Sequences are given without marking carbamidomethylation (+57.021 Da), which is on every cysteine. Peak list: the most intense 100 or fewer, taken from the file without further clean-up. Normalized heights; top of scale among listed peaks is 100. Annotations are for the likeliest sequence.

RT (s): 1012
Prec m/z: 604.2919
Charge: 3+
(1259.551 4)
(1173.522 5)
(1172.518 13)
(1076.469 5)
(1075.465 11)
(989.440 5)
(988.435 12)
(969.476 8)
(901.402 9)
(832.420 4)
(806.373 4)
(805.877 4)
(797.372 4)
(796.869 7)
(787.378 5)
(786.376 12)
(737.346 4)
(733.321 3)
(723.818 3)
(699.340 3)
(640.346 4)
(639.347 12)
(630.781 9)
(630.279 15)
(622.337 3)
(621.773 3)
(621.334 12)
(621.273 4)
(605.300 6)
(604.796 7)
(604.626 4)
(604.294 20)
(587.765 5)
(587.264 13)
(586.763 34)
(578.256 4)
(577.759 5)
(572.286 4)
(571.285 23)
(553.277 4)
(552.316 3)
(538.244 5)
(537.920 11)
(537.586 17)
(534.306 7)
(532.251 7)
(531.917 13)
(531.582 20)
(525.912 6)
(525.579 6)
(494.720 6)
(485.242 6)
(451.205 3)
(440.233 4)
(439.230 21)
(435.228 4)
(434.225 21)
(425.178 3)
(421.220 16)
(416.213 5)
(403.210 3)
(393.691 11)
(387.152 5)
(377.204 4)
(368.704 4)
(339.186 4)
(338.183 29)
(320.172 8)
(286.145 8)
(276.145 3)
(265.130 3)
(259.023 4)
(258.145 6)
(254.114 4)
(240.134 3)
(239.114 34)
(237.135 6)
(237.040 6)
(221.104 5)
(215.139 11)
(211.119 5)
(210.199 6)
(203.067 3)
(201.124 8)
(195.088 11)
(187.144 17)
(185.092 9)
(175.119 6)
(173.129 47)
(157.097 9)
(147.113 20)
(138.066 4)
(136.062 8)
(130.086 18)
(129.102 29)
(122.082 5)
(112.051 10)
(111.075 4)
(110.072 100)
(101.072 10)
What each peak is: 147.113 (y1 +K), 377.204 (y3 +TE), 434.225 (y4 +G), 571.285 (y5 +H), 286.145 (y5^2), 699.340 (y6 +Q), 786.376 (y7 +S), 393.691 (y7^2), 901.402 (y8 +D), 451.205 (y8^2), 988.435 (y9 +S), 494.720 (y9^2), 1075.465 (y10 +S), 1172.518 (y11 +P), 586.763 (y11^2), 1259.551 (y12 +S), 630.279 (y12^2), 737.346 (y14^2 +TL), 805.877 (y15^2 +H), 537.586 (y15^3), 201.124 (b2 +TV), 338.183 (b3 +H), 439.230 (b4 +T), 552.316 (b5 +L), 639.347 (b6 +S), 368.704 (b7^2 +P), 129.102 (y1-18), 130.086 (y1-17), 258.145 (y2-18), 416.213 (y4-18), 553.277 (y5-18), 577.759 (y11-18^2), 621.273 (y12-18^2), 796.869 (y15-18^2), 421.220 (b4-18), 534.306 (b5-18), 621.334 (b6-18), 403.210 (b8-18^2), 173.129 (a2), 604.294 (p^3), 157.097 (int SP-28), 185.092 (int SP), 187.144 (int TL-28), 195.088 (int HG), 203.067 (int SD), 211.119 (int HT-28), 215.139 (int TL), 221.104 (int HT-18), 237.135 (int VH), 239.114 (int HT), 387.152 (int PSSD), 425.178 (int HGTE), 101.072 (imm. Q), 110.072 (imm. H), 111.075 (imm. H iso1), 339.186 (b3 iso1), 435.228 (y4 iso1), 440.233 (b4 iso1), 537.920 (y15^3 iso1), 572.286 (y5 iso1), 578.256 (y11-18^2 iso1), 587.264 (y11^2 iso1), 587.765 (y11^2 iso2), 604.626 (p^3 iso1), 621.773 (y12-18^2 iso1), 622.337 (b6-18 iso1), 630.781 (y12^2 iso1), 640.346 (b6 iso1), 787.378 (y7 iso1), 797.372 (y15-18^2 iso1), 806.373 (y15^2 iso1), 989.440 (y9 iso1), 1076.469 (y10 iso1), 1173.522 (y11 iso1)
Peptide call: TVHTLSPSSDSQHGTEK (near certain)
Calculated monoisotopic mass: 1809.8493 Da
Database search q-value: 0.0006
Observed mass: 1809.854 Da
Residues the ladder does not order: T1-V2, T15-E16

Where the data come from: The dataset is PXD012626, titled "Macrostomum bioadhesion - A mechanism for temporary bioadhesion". Origin (species): Macrostomum lignano. Recorded for this sample: strain: DV1. Protein digestion was performed with trypsin. Instrument: Q Exactive; fragmentation: HCD.